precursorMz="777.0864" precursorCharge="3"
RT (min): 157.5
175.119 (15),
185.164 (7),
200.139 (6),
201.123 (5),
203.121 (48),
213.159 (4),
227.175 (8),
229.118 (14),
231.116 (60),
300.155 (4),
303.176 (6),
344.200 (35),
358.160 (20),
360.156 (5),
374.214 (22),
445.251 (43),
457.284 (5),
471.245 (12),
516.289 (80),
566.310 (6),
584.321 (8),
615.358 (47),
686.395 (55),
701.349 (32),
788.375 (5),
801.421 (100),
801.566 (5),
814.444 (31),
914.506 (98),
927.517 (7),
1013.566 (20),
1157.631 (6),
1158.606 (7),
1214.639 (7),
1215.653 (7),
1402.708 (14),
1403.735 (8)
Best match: MVIIEDLISTGGSVLDAVAAAQR
ID confidence: confident
PTMs: none
Mass error: +0.6 ppm
Protein's organism: Streptococcus mutans
Measured neutral mass: 2328.237 Da
Marked peaks: {"y1": 175.119, "int. VI-CO": 185.164, "int. IS": 201.123, "a2": 203.121, "int. VI": 213.159, "int. II": 227.175, "int. DL": 229.118, "b2": 231.116, "int. LDA": 300.155, "y2": 303.176, "b3": 344.200, "int. IED": 358.160, "y3": 374.214, "y4": 445.251, "b4": 457.284, "int. IIED": 471.245, "y5": 516.289, "y6": 615.358, "y7": 686.395, "b6": 701.349, "y8": 801.421, "b7": 814.444, "y9": 914.506, "b8": 927.517, "y10": 1013.566, "y12": 1157.631, "y13": 1214.639, "y13 iso1": 1215.653}

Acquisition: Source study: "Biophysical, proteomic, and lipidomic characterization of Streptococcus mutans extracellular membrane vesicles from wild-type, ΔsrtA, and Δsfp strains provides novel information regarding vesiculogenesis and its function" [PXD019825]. Species of origin: Streptococcus mutans serotype C. Digestion of the proteins employed trypsin. Instrument: Q Exactive HF.